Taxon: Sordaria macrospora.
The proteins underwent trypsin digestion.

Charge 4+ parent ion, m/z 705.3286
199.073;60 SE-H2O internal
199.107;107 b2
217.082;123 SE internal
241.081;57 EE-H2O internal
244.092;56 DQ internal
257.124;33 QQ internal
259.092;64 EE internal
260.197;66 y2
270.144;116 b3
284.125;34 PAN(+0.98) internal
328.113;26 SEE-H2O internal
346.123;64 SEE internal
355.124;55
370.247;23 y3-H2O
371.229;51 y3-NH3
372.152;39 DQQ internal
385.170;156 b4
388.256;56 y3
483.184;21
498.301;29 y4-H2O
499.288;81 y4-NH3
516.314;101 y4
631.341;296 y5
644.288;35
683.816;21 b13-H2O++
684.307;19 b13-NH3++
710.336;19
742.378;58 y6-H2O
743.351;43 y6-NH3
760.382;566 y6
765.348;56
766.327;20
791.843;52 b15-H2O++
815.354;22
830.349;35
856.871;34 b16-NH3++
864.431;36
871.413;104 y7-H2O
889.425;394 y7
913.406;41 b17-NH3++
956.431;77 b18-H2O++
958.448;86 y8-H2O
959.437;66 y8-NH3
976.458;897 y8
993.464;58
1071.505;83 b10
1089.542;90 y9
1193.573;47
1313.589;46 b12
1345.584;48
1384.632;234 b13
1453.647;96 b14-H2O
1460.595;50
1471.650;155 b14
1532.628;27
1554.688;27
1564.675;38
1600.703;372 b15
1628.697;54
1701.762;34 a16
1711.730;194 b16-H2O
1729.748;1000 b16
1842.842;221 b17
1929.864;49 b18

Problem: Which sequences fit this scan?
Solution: TPAN(+0.98)GKKEEDQNASEELSEEDQQLK, probability 0.95